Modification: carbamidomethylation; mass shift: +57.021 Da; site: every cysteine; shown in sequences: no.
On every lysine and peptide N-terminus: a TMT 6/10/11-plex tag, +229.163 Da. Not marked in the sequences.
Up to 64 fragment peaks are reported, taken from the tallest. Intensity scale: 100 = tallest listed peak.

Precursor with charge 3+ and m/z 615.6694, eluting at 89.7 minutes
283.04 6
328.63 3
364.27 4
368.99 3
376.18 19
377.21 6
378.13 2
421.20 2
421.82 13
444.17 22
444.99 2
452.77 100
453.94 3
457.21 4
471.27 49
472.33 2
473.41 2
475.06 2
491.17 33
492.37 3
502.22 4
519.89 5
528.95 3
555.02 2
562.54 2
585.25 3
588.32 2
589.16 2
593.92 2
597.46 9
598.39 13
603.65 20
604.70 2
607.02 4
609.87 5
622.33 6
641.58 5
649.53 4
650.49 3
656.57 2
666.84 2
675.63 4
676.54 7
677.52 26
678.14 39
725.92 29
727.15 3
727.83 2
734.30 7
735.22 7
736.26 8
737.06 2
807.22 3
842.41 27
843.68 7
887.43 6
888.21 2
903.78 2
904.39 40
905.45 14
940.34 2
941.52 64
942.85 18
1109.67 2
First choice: LQNAADVPANMDK, 0.99
PTMs: only the fixed ones; Elemental formula: C73[13C]8H135N19[15N]2O25S; Precursor error: -0.2 ppm; Matched intensity: 66%; Cleavages seen: 8 of 12; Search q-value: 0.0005; Taxon: Mus musculus
Identified fragments: y1 = 376.18; y1 isotope = 377.21; b6++ = 421.82; y6-NH3++ or y6-H2O++ = 444.17; y6++ = 452.77; b2 or b7++ = 471.27; y2 = 491.17; y7++ = 502.22; b8++ = 519.89; b3 = 585.25; y3 = 622.33; b11++ = 678.14; y4 = 736.26; y4 isotope = 737.06; y5 = 807.22; b6 = 842.41; y6-NH3 = 887.43; y6 = 904.39; y6 isotope = 905.45; b7 = 941.52

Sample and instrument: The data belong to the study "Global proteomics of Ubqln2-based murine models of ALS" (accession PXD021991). Organisms in this study: Homo sapiens and Mus musculus. The sample: material: hippocampus; tmt channels: Ubqln2 knockout and wild type littermates mixed; method: TMT10-plex SPS-MS3, Orbitrap Fusion; fraction: 4. Cleaved with trypsin. Precursors were fragmented using CID. Fragment tolerance: 0.5 m/z.